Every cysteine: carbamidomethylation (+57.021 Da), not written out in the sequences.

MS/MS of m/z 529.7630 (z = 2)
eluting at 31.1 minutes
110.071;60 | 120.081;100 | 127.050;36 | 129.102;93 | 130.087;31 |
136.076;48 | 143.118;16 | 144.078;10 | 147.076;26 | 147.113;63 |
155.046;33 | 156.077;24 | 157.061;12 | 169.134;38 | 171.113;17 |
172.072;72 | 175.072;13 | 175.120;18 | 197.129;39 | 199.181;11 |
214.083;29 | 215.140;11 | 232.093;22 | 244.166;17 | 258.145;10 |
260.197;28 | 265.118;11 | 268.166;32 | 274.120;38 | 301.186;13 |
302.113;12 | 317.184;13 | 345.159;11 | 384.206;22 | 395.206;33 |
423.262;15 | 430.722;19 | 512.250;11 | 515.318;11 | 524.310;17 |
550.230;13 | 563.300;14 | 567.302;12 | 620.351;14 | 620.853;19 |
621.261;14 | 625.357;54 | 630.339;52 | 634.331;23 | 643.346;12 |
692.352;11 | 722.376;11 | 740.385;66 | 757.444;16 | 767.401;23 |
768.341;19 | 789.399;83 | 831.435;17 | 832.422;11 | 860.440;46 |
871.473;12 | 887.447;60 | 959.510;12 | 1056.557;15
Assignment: GNFDTTYIK
Certainty: firm, 99%
Mods: none
Elemental formula: C48H71N11O16
Calculated monoisotopic mass: 1057.5080 Da
Bond coverage: 7 of 8
Precursor neutral mass: 1057.511 Da
Stretches of unproven order: G1-N2
Assigned peaks: y1 at 147.113, y2 at 260.197, y3 at 423.262, y4 at 524.310, y5 at 625.357, y6 at 740.385, y7 at 887.447, b2 at 172.072, y1-H2O at 129.102, y1-NH3 at 130.087, y6-H2O at 722.376, b2-NH3 at 155.046, b3-NH3 at 302.113, a2 at 144.078, imm F at 120.081, imm Y at 136.076

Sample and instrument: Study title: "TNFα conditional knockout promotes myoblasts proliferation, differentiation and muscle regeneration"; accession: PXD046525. The sample derives from Mus musculus. Experimental condition: material: primary myoblasts; genotype: floxed control (Tnf flox); time: 2 days differentiation; extract: nuclear protein fraction. Enzyme used for proteolysis: trypsin. Tandem mass spectra were obtained on Orbitrap Exploris 480 by means of HCD fragmentation.